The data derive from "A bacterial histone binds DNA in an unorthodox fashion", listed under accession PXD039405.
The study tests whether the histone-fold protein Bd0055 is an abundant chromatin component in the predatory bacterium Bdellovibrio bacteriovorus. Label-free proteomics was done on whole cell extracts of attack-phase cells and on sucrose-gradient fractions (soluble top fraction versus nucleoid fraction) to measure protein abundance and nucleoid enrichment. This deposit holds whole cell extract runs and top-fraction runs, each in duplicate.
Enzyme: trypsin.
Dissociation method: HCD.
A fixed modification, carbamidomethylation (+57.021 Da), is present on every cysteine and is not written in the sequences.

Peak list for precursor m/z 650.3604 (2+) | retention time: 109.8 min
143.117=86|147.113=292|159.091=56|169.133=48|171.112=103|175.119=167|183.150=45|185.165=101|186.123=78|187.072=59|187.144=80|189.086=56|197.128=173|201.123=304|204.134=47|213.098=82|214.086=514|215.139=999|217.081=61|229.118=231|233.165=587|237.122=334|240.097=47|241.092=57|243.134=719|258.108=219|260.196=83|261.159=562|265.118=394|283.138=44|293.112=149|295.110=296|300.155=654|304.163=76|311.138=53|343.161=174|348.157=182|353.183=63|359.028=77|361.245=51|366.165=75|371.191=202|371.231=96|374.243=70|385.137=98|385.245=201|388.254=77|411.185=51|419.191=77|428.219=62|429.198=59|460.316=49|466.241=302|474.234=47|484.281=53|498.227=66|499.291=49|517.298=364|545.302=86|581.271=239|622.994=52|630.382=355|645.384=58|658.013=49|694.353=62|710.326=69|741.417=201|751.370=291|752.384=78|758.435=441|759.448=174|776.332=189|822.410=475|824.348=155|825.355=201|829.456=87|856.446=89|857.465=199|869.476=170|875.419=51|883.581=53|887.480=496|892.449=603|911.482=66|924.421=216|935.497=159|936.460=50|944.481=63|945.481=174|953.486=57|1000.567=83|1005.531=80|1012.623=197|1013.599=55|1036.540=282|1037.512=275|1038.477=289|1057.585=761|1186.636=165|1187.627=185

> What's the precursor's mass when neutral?
1298.706 Da, from (m/z − 1.00728) × 2.

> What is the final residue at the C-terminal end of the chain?
Lysine [K].

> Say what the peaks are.
147.11 = y1, 260.20 = y2, 388.25 = y3, 517.30 = y4, 630.38 = y5, 758.44 = y6, 887.48 = y7, 1000.57 = y8, 1057.59 = y9, 1186.64 = y10, 243.13 = b2, 300.16 = b3, 371.23 = y3-NH3, 499.29 = y4-H2O, 741.42 = y6-NH3, 869.48 = y7-H2O, 215.14 = a2, 353.18 = LEQ-H2O internal, 371.19 = LEQ internal, 429.20 = EGLE internal

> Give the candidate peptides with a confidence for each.
LEGLEQIEQLK (prob. 0.99)
Probably co-isolated: TYTIAGLDGFSR, charge 2, m/z 650.83; its peaks: 175.12 = y1, 265.12 = b2, 366.17 = b3, 466.24 = y4, 581.27 = y5, 694.35 = y6, 751.37 = y7, 822.41 = y8, 935.50 = y9, 1036.54 = y10